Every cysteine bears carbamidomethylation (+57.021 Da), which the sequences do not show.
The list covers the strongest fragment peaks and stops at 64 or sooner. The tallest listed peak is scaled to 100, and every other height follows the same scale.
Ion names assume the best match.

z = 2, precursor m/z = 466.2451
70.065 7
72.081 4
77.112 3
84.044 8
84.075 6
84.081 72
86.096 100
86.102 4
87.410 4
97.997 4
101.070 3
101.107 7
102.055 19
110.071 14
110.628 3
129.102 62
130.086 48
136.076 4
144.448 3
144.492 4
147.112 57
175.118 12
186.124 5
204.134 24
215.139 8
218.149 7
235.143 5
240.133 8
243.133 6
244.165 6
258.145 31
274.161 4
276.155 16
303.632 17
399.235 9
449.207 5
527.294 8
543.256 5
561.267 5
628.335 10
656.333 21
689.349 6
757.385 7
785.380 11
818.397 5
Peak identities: immonium L/I at 86.10 | immonium K-NH3 at 84.08 | y1-H2O at 129.10 | y1 at 147.11 | y1-NH3 at 130.09 | y2-H2O at 258.15 | b5 at 656.33 | immonium E at 102.06 | y2 at 276.16 | b6 at 785.38 | a5 at 628.34 | b3 at 399.24 | a2 at 215.14 | immonium E-H2O at 84.04 | b4 at 527.29 | immonium K at 101.11 | a6 at 757.39 | b2 at 243.13 | y5 at 689.35 | y6 at 818.40 | immonium Q at 101.07
Top hit: IERQEEK
Probability: 0.99
PTMs: none
Calculated mass: 930.4771 Da
Backbone bonds with an ion: 6 of 6
Protein: Calcium load-activated calcium channel (TMCO1, Q9UM00)
Position in protein: 120-126
Taxon: Homo sapiens

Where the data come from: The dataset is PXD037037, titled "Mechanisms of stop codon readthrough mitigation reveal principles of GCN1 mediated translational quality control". Species in the dataset: Caenorhabditis elegans and Homo sapiens. Digested with trypsin. Fragmentation: HCD; instrument: Q Exactive HF.